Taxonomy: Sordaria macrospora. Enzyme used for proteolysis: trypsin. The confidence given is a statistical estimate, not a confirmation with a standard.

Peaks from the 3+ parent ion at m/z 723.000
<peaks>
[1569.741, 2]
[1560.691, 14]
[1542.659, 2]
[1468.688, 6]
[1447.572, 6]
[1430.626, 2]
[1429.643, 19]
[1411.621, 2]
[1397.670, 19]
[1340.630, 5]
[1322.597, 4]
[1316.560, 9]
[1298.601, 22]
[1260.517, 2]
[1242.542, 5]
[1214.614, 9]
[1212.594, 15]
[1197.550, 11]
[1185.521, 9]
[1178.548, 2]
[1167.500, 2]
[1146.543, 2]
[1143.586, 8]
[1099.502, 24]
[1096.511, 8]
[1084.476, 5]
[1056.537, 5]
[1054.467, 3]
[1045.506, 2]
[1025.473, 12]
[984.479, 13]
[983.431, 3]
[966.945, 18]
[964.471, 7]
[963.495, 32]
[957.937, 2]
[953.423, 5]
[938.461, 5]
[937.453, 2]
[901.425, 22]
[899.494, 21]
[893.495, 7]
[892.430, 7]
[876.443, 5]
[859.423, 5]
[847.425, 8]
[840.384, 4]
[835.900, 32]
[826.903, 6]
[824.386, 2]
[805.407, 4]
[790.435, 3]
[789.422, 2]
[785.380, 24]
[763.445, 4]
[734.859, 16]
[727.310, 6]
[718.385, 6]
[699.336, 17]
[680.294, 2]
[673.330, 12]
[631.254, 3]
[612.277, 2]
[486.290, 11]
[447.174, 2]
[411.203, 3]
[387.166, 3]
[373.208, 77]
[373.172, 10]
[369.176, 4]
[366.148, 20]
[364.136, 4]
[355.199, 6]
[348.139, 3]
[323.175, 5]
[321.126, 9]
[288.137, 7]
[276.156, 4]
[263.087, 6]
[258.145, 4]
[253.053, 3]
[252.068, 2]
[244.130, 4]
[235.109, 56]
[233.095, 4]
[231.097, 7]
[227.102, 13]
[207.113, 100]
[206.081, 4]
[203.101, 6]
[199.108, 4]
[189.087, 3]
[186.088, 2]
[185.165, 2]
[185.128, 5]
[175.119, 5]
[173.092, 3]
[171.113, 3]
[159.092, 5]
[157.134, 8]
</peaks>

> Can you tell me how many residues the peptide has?
It has 19 residues.

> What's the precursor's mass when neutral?
In daltons, 2165.978, from (m/z − 1.00728) × 3.

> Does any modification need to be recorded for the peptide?
No.

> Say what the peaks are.
y2 = 276.156, y3 = 373.208, y4 = 486.290, y6 = 718.385, y7 = 847.425, y8 = 984.479, y9 = 1099.502, y10 = 1212.594, y11 = 1340.630, y12 = 1397.670, y12²⁺ = 699.336, y13 = 1468.688, y13²⁺ = 734.859, y14 = 1569.741, y14²⁺ = 785.380, y15²⁺ = 835.900, y16²⁺ = 901.425, y17²⁺ = 966.945, b2 = 235.109, b3 = 366.148, y2-H2O = 258.145, y3-H2O = 355.199, y15-H2O²⁺ = 826.903, y16-H2O²⁺ = 892.430, y17-H2O²⁺ = 957.937, b3-H2O = 348.139, a2 = 207.113, internal TA = 173.092, internal GQ = 186.088, internal PE-CO = 199.108, internal TT = 203.101, internal PE = 227.102, internal ET = 231.097, internal MT = 233.095, internal MM = 263.087, internal MMT = 364.136

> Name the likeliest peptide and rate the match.
SFMMTTAGQIDHETMLPEK
Confidence: 99%

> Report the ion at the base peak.
The identity of the m/z 207.113 peak is a2: the first 2 residues (SF), charge 1+, minus CO.

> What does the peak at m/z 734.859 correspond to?
m/z 734.859: y13²⁺, the last 13 residues (AGQIDHETMLPEK), charge 2+.

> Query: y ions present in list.
y2, y3, y4, y6, y7, y8, y9, y10, y11, y12, y13, y14, y15, y16 and y17.